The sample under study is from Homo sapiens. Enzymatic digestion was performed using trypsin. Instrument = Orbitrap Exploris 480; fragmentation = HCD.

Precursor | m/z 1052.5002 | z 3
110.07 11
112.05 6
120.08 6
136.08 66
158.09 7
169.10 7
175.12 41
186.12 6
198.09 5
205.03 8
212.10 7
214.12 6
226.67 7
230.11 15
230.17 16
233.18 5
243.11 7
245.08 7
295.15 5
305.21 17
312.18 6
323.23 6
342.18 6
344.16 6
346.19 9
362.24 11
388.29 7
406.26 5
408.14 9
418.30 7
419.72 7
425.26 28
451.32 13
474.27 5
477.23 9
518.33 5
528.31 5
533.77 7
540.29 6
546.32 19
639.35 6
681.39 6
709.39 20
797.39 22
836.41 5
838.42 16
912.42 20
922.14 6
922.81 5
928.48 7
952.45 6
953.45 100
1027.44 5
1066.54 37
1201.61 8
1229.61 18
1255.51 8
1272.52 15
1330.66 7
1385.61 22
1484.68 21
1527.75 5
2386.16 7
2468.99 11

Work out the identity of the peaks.
175.12 [y1], 312.18 [y2], 425.26 [y3], 540.29 [y4], 797.39 [y6], 912.42 [y7], 1027.44 [y8], 1272.52 [y10], 1385.61 [y11], 1484.68 [y12], 362.24 [b1], 546.32 [b3], 709.39 [b4], 838.42 [b5], 953.45 [b6], 1066.54 [b7], 1229.61 [b8], 1330.66 [b9], 158.09 [y1-17], 295.15 [y2-17], 1255.51 [y10-17], 528.31 [b3-18], 518.33 [a3], 681.39 [a4], 1201.61 [a8], 186.12 [internal NV-28], 212.10 [internal TQ-18], 214.12 [internal NV], 230.11 [internal TQ], 243.11 [internal QN], 245.08 [internal ED], 342.18 [internal QNV], 344.16 [internal TQN], 408.14 [internal YED], 110.07 [immonium H], 136.08 [immonium Y], 305.21 [cleaved tag]

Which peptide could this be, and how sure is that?
(+304.21)-GPSYEDLYTQNVVINMDDQEDLHR
Confidence in the match: near certain, 99%
Competing matches: n/a

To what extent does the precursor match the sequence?
Using the theoretical m/z of 1052.5019, one obtains an error of -1.6 ppm.

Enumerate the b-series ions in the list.
b1, b3, b4, b5, b6, b7, b8 and b9.

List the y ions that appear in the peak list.
y1, y2, y3, y4, y6, y7, y8, y10, y11 and y12.

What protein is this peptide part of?
General transcription factor IIE subunit 1 (GTF2E1, P29083), residues 243 to 266.